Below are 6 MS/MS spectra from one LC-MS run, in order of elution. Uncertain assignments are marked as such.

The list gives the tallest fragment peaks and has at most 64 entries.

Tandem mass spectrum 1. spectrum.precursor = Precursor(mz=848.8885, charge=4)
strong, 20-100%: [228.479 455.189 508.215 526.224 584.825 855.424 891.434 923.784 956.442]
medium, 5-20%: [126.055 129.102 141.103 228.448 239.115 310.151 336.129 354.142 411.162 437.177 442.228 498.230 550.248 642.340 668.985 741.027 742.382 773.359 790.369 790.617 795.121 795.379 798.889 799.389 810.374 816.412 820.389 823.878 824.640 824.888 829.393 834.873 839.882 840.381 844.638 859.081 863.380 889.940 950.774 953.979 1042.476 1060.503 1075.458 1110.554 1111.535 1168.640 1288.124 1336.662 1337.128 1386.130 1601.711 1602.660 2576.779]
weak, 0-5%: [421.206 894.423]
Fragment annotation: 1168.640: y11; 584.825: y11(2+); 642.340: y12(2+); 742.382: y14(2+); 855.424: y16(2+); 668.985: y18(3+); 1060.503: y19(2+); 773.359: y21(3+); 956.442: y26(3+); 354.142: b3; 455.189: b4; 526.224: b5; 1075.458: b10; 889.940: y17-H3PO4(2+); 953.979: y18-H3PO4(2+); 1110.554: y21-H3PO4(2+); 1288.124: y24-H3PO4(2+); 1336.662: y25-H3PO4(2+); 336.129: b3-H2O; 437.177: b4-H2O; 508.215: b5-H2O; 498.230: a5; 844.638: precursor-NH3(4+); 239.115: int(HT); 310.151: int(HTA); 421.206: int(PPPE); 442.228: int(PTDK); 550.248: int(PPPEE)
Possible sequences:
1) SEHTAPPPEEPTDKS[Phospho]PEAEDPLGVERTPSGR	fairly high, 90%
Organism: Homo sapiens
Observed mass: 3391.525 Da

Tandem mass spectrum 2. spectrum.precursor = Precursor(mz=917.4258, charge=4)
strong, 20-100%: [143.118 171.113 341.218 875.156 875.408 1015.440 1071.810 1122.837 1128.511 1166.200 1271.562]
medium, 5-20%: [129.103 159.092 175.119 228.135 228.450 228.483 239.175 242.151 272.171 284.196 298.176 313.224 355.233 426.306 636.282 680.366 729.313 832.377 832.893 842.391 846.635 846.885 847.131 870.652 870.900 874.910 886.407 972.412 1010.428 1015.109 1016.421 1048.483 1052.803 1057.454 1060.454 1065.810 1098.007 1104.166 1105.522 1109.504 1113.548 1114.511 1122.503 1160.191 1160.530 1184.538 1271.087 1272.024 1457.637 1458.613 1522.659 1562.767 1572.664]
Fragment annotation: 175.119: y1; 1060.454: y19(2+); 1271.087: y22(2+); 1457.637: y25(2+); 1015.109: y26(3+); 1052.803: y27(3+); 1071.810: y28(3+); 1109.504: y29(3+); 1128.511: y30(3+); 846.635: y30(4+); 1166.200: y31(3+); 874.910: y31(4+); 171.113: b2; 284.196: b3; 341.218: b4; 1113.548: b19(2+); 143.118: a2; 228.135: int(GIG); 159.092: immonium W; 846.885: y30(4+) 13C; 847.131: y30(4+) 13C2; 875.156: y31(4+) 13C; 875.408: y31(4+) 13C2; 1015.440: y26(3+) 13C
Possible sequences:
1) AVIGIGIEEEDRKHTWM[Oxidation]EDAD[Dehydrated]SCVAHNALECAR	very low, 10%
2) AVIGIGIEEEDRKHTWM[Oxidation]EDADS[Dehydrated]CVAHNALECAR	very low, 10%
3) AVIGIGIEEEDRKHTWM[Oxidation]EDADSCVAHNALE[Dehydrated]CAR	very low, 10%
Observed mass: 3665.674 Da

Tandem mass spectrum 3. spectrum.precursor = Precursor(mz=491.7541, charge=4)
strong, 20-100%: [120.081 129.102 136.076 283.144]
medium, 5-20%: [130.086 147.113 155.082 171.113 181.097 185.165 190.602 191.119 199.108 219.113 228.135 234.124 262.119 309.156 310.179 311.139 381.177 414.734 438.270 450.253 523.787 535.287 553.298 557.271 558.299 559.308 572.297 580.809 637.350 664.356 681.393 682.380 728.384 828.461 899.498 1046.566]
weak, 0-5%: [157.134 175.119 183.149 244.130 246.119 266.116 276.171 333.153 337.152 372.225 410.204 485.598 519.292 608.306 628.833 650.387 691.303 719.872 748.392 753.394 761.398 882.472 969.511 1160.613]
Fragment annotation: 147.113: y1; 310.179: y2; 438.270: y3; 553.298: y4; 681.393: y5; 828.461: y6; 414.734: y6(2+); 899.498: y7; 450.253: y7(2+); 1046.566: y8; 523.787: y8(2+); 1160.613: y9; 580.809: y9(2+); 637.350: y10(2+); 728.384: y12(2+); 311.139: b2; 691.303: b6; 129.102: y1-H2O; 130.086: y1-NH3; 535.287: y4-H2O; 882.472: y7-NH3; 572.297: y9-NH3(2+); 628.833: y10-NH3(2+); 719.872: y12-NH3(2+); 283.144: a2; 171.113: int(PT-CO); 181.097: int(PT-H2O); 191.119: int(FA-CO); 199.108: int(PT); 219.113: int(FA); 228.135: int(LN); 234.124: int(NF-CO); 244.130: int(KD); 262.119: int(NF); 276.171: int(FK); 333.153: int(NFA); 372.225: int(KDK); 381.177: int(PTQ[Ammonia-loss]A); 410.204: int(Q[Ammonia-loss]ALN); 519.292: int(FKDK); 608.306: int(PTQ[Ammonia-loss]ALN); 120.081: immonium F; 136.076: immonium Y
Possible sequences:
1) YFPTQ[Ammonia-loss]ALNFAFKDKYK	very low, 35%
2) YFPTQALN[Ammonia-loss]FAFKDKYK	very low, 25%
Observed mass: 1962.987 Da

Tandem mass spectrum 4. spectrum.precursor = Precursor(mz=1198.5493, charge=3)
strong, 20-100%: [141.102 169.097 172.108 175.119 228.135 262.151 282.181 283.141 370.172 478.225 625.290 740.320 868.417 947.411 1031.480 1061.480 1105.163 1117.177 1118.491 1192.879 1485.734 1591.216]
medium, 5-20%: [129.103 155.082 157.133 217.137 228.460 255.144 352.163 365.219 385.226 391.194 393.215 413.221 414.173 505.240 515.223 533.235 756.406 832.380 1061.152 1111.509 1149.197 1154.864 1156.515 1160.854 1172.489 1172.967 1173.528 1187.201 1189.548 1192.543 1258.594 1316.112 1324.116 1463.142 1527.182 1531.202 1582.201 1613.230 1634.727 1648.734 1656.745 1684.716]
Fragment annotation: 175.119: y1; 262.151: y2; 391.194: y3; 478.225: y4; 625.290: y5; 740.320: y6; 868.417: y7; 1031.480: y8; 1160.854: y32(3+); 228.135: b2; 1192.543: precursor-H2O(3+); 1192.879: precursor-NH3(3+); 282.181: int(PAI); 283.141: int(PGQ); 370.172: int(PGQS); 533.235: int(PGQSY)
Possible sequences:
1) LNVCVSKQPAIM[Oxidation]PGQSYGLED[Dehydrated]GSCSYKDFSESR	very low, 5%
2) LNVCVS[Dehydrated]KQPAIM[Oxidation]PGQSYGLEDGSCSYKDFSESR	very low, 5%
3) LNVCVSKQPAIM[Oxidation]PGQS[Dehydrated]YGLEDGSCSYKDFSESR	very low, 5%
4) LNVCVSKQPAIM[Oxidation]PGQSYGLEDGS[Dehydrated]CSYKDFSESR	very low, 5%
Observed mass: 3592.626 Da

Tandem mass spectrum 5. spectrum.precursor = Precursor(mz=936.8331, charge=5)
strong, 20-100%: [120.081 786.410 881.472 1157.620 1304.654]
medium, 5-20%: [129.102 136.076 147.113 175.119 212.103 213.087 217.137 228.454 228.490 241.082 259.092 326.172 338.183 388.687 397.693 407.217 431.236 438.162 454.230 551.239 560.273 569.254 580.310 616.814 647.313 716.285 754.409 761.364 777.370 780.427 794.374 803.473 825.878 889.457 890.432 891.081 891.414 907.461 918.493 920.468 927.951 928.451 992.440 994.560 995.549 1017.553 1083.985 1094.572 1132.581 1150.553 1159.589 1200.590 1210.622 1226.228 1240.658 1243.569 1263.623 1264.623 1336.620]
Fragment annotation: 147.113: y1; 803.473: y8; 918.493: y9; 1017.553: y10; 1132.581: y11; 1263.623: y12; 761.364: y14(2+); 825.878: y15(2+); 1083.985: y19(2+); 1226.228: y32(3+); 647.313: b5; 794.374: b6; 397.693: b6(2+); 907.461: b7; 454.230: b7(2+); 560.273: b9(2+); 616.814: b10(2+); 1150.553: b19(2+); 129.102: y1-H2O; 388.687: b6-H2O(2+); 889.457: b7-H2O; 890.432: b7-NH3; 326.172: int(IPD); 120.081: immonium F; 1264.623: y12 13C
Possible sequences:
1) QIMHHFIPDLLFAQRGDLS[Phospho]DVEEEEEEEMDVDEATGAVKK	medium, 70%
Observed mass: 4679.129 Da

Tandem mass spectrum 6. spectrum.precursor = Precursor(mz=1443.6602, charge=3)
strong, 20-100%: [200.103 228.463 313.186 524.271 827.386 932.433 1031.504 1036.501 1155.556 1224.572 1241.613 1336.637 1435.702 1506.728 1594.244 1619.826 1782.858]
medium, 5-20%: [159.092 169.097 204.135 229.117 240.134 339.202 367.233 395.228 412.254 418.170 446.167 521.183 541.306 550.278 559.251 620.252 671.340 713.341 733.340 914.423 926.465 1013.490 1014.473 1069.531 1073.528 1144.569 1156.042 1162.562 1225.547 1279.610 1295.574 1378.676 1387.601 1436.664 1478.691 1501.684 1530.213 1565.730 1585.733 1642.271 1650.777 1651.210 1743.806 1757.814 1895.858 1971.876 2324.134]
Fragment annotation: 204.135: y2; 1036.501: y9; 1224.572: y11; 1501.684: y13; 1743.806: y15; 1155.556: y21(2+); 1585.733: y28(2+); 1642.271: y29(2+); 446.167: b4; 559.251: b5; 1295.574: b12; 418.170: a4; 159.092: immonium W
Possible sequences:
1) GSDWLGDQDAIHYMTEQAPAAVVELENYGMPFSRTEDGK with an M+1 precursor	fairly high, 90%
Organism: Homo sapiens
Observed mass: 4327.959 Da (M+1 peak)

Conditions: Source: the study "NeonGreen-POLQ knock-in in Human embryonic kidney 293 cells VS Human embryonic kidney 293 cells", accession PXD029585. The sample was prepared from Homo sapiens. The sample: strain: HEK-293T; material: nuclear extract; extract: mNeonGreen-Trap immunoprecipitation. The protein sample was treated with trypsin for digestion. Fragment spectra were generated by HCD and measured on Orbitrap Exploris 480.